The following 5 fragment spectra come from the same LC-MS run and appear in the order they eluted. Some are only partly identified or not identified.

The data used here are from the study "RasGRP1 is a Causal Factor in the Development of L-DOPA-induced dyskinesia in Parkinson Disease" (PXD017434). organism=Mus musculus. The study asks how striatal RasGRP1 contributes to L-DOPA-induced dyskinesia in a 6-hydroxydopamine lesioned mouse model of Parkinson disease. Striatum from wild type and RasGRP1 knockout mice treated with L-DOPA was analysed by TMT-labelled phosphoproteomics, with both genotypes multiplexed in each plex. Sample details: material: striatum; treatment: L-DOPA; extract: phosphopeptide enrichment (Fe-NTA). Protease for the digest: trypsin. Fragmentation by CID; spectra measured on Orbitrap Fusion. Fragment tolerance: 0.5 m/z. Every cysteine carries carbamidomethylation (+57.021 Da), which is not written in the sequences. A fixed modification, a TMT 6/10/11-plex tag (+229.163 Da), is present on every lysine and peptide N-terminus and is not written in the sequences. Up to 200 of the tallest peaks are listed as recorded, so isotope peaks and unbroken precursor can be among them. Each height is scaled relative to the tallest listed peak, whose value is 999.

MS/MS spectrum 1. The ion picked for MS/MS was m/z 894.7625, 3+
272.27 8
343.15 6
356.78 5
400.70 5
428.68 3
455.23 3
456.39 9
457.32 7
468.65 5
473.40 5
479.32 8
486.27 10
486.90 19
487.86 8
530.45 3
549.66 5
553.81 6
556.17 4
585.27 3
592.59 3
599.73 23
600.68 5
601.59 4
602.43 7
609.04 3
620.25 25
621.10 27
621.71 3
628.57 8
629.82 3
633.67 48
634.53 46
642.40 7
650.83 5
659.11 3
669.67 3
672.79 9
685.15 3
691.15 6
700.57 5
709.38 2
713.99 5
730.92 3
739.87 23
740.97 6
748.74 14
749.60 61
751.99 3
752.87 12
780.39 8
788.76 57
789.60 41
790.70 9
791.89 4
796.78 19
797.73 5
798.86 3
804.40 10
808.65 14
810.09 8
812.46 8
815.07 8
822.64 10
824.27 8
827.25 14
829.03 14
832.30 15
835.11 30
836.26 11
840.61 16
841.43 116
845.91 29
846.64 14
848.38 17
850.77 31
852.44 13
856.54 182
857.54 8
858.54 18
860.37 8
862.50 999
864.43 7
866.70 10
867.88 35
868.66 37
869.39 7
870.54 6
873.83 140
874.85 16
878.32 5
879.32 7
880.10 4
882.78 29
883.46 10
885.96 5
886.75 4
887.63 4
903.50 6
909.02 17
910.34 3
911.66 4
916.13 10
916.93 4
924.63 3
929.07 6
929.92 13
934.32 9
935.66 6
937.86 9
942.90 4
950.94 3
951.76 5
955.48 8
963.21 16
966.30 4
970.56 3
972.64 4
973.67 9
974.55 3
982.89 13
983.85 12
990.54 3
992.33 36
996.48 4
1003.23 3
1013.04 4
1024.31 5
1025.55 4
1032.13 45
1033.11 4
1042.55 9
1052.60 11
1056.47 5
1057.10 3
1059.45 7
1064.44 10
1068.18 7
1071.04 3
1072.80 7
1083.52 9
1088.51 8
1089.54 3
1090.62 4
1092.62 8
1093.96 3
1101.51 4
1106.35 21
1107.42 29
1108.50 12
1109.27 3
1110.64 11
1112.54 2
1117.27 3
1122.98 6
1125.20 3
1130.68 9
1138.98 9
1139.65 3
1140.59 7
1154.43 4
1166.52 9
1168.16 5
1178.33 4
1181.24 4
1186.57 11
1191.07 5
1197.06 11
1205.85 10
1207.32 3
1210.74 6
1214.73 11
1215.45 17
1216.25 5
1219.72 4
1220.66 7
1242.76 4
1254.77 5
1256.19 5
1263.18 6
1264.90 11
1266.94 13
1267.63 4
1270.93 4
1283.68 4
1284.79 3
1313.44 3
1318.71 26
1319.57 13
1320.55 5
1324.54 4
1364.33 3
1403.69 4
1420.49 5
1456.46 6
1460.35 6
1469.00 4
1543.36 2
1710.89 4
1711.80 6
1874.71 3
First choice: ILVSSSRPQS[+79.9663]PDHM[+15.9949]SDASISSR (prob. 0.70); ILVS[+79.9663]SSRPQSPDHM[+15.9949]SDASISSR (prob. 0.05); ILVSS[+79.9663]SRPQSPDHM[+15.9949]SDASISSR (prob. 0.05); ILVSSS[+79.9663]RPQSPDHM[+15.9949]SDASISSR (prob. 0.05)
Protein's organism: Mus musculus
Explained peaks under the best match: 620.25 (y6); 621.10 (b14³⁺); 633.67 (b10-H3PO4²⁺); 739.87 (b12-H3PO4²⁺); 788.76 (b12²⁺); 862.50 (prec-H3PO4³⁺); 1032.13 (b16²⁺); 1106.35 (y10); 1318.71 (y12); 1319.57 (y12 M+1)

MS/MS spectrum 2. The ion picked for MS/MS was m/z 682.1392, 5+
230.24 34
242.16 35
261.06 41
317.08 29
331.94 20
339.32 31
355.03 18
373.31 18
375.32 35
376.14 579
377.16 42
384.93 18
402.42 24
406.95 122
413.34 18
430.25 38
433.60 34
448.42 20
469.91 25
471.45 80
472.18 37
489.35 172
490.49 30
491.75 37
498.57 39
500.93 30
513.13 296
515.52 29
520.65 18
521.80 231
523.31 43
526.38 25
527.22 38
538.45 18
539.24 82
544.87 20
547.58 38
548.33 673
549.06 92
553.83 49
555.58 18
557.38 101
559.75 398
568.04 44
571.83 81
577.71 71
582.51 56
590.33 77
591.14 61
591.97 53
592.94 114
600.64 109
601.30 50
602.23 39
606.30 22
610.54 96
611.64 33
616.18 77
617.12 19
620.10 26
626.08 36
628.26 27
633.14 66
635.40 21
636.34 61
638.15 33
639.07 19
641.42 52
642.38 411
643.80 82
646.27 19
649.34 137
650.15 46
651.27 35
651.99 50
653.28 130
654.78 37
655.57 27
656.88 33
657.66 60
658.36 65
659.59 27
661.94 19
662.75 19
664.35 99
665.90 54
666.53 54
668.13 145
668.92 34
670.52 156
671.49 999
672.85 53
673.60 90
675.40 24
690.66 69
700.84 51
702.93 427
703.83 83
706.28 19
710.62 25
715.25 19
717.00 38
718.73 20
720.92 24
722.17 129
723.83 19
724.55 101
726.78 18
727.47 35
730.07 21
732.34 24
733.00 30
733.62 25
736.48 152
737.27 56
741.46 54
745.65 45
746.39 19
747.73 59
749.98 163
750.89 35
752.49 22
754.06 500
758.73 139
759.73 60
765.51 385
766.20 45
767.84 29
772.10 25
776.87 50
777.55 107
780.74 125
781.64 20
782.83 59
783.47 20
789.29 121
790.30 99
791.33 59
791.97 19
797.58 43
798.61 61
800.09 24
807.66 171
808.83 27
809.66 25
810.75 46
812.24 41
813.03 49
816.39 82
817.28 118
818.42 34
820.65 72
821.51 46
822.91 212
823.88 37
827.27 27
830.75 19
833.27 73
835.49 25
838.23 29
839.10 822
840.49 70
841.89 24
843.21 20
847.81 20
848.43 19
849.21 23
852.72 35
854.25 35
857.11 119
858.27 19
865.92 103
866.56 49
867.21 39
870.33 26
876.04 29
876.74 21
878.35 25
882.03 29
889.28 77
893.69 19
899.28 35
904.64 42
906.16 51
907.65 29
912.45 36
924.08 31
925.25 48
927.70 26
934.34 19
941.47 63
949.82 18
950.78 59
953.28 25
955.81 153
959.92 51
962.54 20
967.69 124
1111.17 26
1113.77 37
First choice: SPPVAMETASTGMAAVPDALDHS[+79.9663]PSSTLK (prob. 0.50); SPPVAMETASTGMAAVPDALDHSPSS[+79.9663]TLK (prob. 0.20); SPPVAMETASTGMAAVPDALDHSPS[+79.9663]STLK (prob. 0.15); SPPVAMETASTGMAAVPDALDHSPSST[+79.9663]LK (prob. 0.15)
Protein's organism: Mus musculus
Explained peaks under the best match: 376.14 (y1); 377.16 (y1 M+1); 489.35 (y2); 490.49 (y2 M+1); 592.94 (y14³⁺); 610.54 (b4 or y15-H2O³⁺); 702.93 (y18³⁺); 765.51 (y20³⁺); 780.74 (b14²⁺); 789.29 (y21³⁺); 807.66 (b15-H2O²⁺); 816.39 (b15²⁺); 822.91 (y22³⁺); 839.10 (y13²⁺); 857.11 (b16-H2O²⁺); 865.92 (b16²⁺ or y23³⁺); 941.47 (b7)

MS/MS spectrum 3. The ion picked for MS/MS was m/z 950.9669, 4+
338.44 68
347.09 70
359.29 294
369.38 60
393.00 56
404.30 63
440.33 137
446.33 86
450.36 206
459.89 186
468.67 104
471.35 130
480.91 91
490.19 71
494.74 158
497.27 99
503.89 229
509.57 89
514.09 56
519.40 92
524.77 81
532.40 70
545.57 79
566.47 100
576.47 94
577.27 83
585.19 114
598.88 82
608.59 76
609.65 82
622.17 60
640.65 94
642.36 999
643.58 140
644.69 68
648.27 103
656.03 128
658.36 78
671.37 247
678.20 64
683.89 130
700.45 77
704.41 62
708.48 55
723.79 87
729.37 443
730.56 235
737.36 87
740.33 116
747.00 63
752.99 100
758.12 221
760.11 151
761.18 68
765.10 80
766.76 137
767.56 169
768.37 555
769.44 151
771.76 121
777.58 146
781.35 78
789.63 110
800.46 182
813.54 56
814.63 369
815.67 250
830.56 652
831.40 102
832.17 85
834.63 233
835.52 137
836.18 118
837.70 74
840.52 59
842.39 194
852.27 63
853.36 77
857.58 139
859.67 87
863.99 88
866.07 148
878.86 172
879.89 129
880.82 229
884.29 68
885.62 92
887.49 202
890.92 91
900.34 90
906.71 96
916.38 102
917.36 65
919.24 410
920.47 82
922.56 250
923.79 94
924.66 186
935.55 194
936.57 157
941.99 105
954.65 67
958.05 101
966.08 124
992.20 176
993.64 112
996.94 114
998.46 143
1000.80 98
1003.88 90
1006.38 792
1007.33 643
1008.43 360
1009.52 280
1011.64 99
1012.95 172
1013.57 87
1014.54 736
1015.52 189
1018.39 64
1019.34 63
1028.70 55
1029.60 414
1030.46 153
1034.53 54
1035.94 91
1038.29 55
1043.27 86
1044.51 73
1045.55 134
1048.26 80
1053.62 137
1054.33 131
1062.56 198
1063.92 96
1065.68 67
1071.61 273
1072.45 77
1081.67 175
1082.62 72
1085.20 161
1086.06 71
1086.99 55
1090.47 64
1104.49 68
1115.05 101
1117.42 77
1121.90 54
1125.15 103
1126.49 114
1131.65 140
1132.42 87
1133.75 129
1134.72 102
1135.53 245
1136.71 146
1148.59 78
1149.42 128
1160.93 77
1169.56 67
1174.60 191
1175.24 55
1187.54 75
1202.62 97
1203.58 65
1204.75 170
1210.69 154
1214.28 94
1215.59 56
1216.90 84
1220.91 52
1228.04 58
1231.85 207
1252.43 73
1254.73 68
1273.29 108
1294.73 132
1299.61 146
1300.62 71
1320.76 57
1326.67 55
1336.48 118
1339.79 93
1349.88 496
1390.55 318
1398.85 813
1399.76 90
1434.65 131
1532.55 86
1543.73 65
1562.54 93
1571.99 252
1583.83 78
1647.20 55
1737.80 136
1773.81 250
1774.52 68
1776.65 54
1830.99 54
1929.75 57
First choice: SSPGLYTAPVQDSLQPTAVSPT[+79.9663]YSSDISPVSPSR (prob. 0.35); SSPGLYTAPVQDSLQPTAVS[+79.9663]PTYSSDISPVSPSR (prob. 0.35); SSPGLYTAPVQDSLQPTAVSPTY[+79.9663]SSDISPVSPSR (prob. 0.25)
Protein's organism: Mus musculus
Explained peaks under the best match: 359.29 (y3); 404.30 (b2); 446.33 (y4); 642.36 (y6); 671.37 (b5); 729.37 (y7); 730.56 (y7 M+1); 781.35 (y15-H3PO4²⁺); 830.56 (y15²⁺); 842.39 (y8); 935.55 (b7); 966.08 (y18²⁺); 1006.38 (b8); 1007.33 (b8 M+1); 1014.54 (y19²⁺); 1029.60 (y20-H3PO4²⁺); 1071.61 (b19²⁺); 1115.05 (b20²⁺); 1131.65 (y11); 1202.62 (b10); 1203.58 (b10 M+1); 1294.73 (y12); 1349.88 (y25²⁺); 1773.81 (b15)

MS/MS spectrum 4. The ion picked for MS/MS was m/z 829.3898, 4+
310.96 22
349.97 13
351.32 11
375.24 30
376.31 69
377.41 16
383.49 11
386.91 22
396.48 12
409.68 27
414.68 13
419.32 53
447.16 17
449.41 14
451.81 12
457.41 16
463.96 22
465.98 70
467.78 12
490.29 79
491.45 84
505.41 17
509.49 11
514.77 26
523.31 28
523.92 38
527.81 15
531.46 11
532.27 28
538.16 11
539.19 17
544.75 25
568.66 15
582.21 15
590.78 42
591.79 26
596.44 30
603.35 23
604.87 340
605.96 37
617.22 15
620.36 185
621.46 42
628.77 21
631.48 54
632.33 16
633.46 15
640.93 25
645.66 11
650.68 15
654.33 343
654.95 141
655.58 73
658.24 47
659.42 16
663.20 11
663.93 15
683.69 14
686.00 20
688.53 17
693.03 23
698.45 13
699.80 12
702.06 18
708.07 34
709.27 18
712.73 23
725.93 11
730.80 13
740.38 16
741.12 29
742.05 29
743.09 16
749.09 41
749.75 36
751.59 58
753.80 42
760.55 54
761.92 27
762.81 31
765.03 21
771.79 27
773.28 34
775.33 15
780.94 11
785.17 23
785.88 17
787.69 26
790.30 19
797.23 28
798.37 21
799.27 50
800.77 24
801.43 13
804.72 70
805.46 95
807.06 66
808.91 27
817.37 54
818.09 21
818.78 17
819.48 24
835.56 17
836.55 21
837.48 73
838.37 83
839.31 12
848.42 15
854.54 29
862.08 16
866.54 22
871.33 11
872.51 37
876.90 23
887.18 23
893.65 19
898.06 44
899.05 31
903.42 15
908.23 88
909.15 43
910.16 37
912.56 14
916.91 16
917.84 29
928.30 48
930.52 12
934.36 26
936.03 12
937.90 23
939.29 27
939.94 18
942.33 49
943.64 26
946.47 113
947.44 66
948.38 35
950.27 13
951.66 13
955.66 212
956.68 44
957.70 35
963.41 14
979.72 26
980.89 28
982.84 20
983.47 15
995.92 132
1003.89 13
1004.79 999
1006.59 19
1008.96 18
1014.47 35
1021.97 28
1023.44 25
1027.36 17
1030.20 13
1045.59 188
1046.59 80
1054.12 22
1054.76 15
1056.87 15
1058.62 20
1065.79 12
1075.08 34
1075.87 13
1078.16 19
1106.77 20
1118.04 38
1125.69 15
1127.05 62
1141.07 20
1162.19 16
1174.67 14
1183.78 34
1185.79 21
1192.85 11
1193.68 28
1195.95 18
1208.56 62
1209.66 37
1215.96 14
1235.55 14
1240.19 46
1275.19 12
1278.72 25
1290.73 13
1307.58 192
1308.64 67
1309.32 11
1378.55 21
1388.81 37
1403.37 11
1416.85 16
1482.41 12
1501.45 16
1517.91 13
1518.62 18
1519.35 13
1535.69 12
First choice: TEATQGLDYVPSAGTIS[+79.9663]PTS[+79.9663]SLEEDK (prob. 0.25); TEATQGLDYVPSAGTIS[+79.9663]PTSS[+79.9663]LEEDK (prob. 0.25); TEATQGLDYVPSAGTIS[+79.9663]PT[+79.9663]SSLEEDK (prob. 0.10); TEATQGLDYVPSAGT[+79.9663]IS[+79.9663]PTSSLEEDK (prob. 0.10)
Explained peaks under the best match: 376.31 (y1); 377.41 (y1 M+1); 491.45 (y2); 603.35 (y3-NH3); 604.87 (b9²⁺); 620.36 (y3); 621.46 (y3 M+1); 654.33 (b10²⁺); 817.37 (b6); 876.90 (y13²⁺); 955.66 (y16-H3PO4²⁺); 995.92 (y16-NH3²⁺ or y16-H2O²⁺); 1004.79 (y16²⁺); 1045.59 (b8); 1046.59 (b8 M+1); 1208.56 (b9); 1209.66 (b9 M+1); 1307.58 (b10); 1308.64 (b10 M+1)

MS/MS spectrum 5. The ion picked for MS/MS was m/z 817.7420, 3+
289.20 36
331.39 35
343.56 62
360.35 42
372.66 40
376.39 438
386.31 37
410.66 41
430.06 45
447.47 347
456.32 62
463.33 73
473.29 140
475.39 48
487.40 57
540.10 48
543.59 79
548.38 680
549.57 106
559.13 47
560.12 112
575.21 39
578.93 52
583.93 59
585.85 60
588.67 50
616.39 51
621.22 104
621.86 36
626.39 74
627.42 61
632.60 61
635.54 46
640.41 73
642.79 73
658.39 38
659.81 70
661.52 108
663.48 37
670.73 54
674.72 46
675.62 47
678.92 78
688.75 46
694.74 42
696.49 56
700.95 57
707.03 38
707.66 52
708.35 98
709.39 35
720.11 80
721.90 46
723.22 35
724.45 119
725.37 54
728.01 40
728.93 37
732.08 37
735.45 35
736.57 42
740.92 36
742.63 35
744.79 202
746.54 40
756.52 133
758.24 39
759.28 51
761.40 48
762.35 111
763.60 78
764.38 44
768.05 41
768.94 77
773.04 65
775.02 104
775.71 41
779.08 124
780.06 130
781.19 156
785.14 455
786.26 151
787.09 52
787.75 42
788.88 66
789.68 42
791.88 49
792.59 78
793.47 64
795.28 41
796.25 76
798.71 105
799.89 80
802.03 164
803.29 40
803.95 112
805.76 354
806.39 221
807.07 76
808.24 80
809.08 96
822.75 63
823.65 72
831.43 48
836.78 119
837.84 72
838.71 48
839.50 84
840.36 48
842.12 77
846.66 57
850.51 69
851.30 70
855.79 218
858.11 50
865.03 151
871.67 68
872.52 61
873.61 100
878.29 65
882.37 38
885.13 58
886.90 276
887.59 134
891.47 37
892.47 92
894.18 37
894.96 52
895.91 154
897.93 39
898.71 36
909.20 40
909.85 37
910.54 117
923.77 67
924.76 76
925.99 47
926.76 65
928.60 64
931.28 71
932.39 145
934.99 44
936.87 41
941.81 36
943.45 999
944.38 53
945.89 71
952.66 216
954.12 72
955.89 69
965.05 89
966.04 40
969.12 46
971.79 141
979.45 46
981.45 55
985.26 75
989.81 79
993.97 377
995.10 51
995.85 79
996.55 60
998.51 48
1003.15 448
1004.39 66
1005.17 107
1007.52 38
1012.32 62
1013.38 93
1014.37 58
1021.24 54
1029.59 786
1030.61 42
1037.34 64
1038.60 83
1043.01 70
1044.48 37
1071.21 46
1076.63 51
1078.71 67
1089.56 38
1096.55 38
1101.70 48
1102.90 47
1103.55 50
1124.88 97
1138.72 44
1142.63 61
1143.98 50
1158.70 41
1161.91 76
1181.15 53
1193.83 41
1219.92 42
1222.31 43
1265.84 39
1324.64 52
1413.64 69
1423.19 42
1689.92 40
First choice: LIS[+79.9663]ESSPM[+15.9949]NEFETLTAK (prob. 0.35); LISESS[+79.9663]PM[+15.9949]NEFETLTAK (prob. 0.30); LISES[+79.9663]SPM[+15.9949]NEFETLTAK (prob. 0.30)
Protein's organism: Mus musculus
Explained peaks under the best match: 376.39 (y1); 447.47 (y2); 548.38 (y3); 549.57 (y3 M+1); 661.52 (y4); 724.45 (a4); 762.35 (y5); 781.19 (b11²⁺); 785.14 (prec-H3PO4³⁺); 839.50 (b5); 840.36 (b5 M+1); 873.61 (y6-H2O); 886.90 (b13-H2O²⁺); 895.91 (b13²⁺); 943.45 (b14-H2O²⁺); 952.66 (b14²⁺); 993.97 (b15-H2O²⁺); 1003.15 (b15²⁺); 1029.59 (b16-H2O²⁺); 1038.60 (y7 or b16²⁺); 1413.64 (b10); 1689.92 (b12)